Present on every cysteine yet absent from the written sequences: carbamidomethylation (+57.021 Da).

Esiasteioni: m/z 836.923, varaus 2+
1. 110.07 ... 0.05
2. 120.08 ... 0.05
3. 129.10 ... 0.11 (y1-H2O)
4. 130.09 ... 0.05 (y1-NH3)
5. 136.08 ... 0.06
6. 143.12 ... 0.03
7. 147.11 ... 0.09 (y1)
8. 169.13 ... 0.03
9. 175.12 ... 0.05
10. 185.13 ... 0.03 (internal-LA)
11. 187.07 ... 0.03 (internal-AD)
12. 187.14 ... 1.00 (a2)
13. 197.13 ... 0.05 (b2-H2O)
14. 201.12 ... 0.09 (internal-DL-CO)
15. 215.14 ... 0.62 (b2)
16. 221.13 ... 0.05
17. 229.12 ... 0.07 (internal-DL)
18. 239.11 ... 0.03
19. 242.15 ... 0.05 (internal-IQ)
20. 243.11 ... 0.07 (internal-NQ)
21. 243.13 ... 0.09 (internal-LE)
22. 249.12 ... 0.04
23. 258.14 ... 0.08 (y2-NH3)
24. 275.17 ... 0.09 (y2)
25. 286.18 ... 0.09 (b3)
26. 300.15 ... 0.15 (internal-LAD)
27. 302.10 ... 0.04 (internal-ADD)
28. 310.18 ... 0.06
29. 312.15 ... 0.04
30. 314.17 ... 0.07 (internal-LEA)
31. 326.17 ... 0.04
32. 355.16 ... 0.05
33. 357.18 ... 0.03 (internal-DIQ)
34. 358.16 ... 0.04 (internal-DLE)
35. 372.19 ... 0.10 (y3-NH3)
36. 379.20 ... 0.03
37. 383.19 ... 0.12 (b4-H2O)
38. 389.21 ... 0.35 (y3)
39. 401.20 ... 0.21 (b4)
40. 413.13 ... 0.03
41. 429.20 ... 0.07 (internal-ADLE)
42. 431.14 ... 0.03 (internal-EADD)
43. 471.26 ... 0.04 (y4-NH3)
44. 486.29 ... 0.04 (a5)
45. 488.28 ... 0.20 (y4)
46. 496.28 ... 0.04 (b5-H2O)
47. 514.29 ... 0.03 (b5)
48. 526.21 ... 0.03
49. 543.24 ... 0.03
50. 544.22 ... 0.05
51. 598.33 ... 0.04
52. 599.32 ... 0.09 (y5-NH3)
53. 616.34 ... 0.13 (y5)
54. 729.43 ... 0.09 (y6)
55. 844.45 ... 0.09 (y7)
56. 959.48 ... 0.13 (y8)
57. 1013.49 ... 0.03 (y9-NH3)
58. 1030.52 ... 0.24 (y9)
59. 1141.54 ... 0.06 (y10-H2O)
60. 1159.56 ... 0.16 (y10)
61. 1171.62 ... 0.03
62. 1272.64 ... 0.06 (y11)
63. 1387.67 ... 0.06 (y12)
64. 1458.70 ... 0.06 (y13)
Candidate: TLADLEADDIQVNQK
Conf.: 99%
Modified residues: none | Chemical formula: C70H117N19O28 | Calculated mass: 1671.8315 Da | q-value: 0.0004 | Observed mass: 1671.831 Da | Order not shown by the fragments: T1-L2

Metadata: The study's record names Spodoptera frugiperda and Trichoplusia ni. Conditions of this sample: strain: Sf21; material: cells; extract: tryptic peptides, high pH reversed-phase prefractionated; method: MaxQuant Andromeda peak list, HCD FTMS. Digestion of the proteins employed trypsin. Note that fragments of known charge are reported as if singly charged.